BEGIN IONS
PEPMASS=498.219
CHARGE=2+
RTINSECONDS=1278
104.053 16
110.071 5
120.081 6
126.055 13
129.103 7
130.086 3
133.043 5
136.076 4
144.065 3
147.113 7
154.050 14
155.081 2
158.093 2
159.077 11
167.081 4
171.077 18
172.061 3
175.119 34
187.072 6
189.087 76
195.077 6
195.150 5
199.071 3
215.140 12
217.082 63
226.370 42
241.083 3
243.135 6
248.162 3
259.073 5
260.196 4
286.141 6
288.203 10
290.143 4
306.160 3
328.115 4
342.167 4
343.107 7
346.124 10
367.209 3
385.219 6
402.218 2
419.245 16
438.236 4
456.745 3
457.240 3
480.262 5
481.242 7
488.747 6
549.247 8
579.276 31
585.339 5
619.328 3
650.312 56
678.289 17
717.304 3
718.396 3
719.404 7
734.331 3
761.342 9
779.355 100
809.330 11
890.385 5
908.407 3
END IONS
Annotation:
mz,ion
779.355,y6
189.087,a2
217.082,b2
650.312,y5
175.119,y1
579.276,y4
104.053,M immonium
419.245,y3
288.203,y2
346.124,b3
761.342,y6-H2O
890.385,y7-H2O
133.043,C(cam) immonium
290.143,y4++
328.115,b3-H2O
199.071,b2-H2O
908.407,y7
158.093,y1-NH3
402.218,y3-NH3
Best match: SEEAC(cam)MLR
Confidence: confident
Mods: carbamidomethylation on C5 | Formula: C38H66N12O15S2 | Calculated monoisotopic mass: 994.4212 Da | Share of listed intensity explained: 59% | Cleavages seen: 7 of 7 | From protein: Kunitz-type protease inhibitor 2 (SPINT2, O43291) | Residues: 175-182 | Organism: Homo sapiens | Neutral mass: 994.423 Da | Residues whose order the peaks leave open: none

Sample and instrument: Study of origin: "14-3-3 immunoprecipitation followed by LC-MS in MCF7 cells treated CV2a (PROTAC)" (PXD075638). The sample was obtained from Homo sapiens. Conditions of this sample: strain: MCF7; material: cells; extract: pan-14-3-3 immunoprecipitation. Proteins were cut into peptides with trypsin. Fragment spectra were generated by HCD and measured on Orbitrap Exploris 480.